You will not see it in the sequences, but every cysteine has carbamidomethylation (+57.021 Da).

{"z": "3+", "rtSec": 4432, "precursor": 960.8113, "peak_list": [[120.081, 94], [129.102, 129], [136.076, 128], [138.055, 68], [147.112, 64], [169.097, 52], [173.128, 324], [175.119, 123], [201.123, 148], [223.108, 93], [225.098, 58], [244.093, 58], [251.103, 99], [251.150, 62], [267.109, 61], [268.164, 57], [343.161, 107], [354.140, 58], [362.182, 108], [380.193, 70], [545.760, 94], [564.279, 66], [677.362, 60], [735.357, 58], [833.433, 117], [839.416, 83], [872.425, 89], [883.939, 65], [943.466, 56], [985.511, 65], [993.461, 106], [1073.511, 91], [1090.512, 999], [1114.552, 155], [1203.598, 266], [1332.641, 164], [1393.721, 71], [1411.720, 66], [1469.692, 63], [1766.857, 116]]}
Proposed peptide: SLSNSFVHLEPLSHELPCGQTQMIR
Probability correct: 0.99
Mods: only the fixed ones | Chemical formula: C124H198N36O39S2 | Calculated monoisotopic mass: 2879.4058 Da | Explained intensity: 76% | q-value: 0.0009 | Neutral mass: 2879.412 Da | Termini: one end was not made by the enzyme | Residues whose order the peaks leave open: S1-L2, S3-H8, P11-S13, G19-I24
What each peak is: y1 175.119 | y7 833.433 | y8 993.461 | y9 1090.512 | y9++ 545.760 | y10 1203.598 | y11 1332.641 | y12 1469.692 | y15 1766.857 | y15++ 883.939 | b2 201.123 | b8 872.425 | b9 985.511 | b10 1114.552 | b13 1411.720 | b15++ 839.416 | y6-NH3++ 380.193 | b13-H2O 1393.721 | a2 173.128 | int(SH) 225.098 | int(HL) 251.150 | int(HE) 267.109 | int(SHE) 354.140 | int(PLSHE) 564.279 | int(PLSHEL) 677.362 | imm. F 120.081

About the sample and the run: Enzymatic digestion was performed using trypsin. Data were collected on Q Exactive.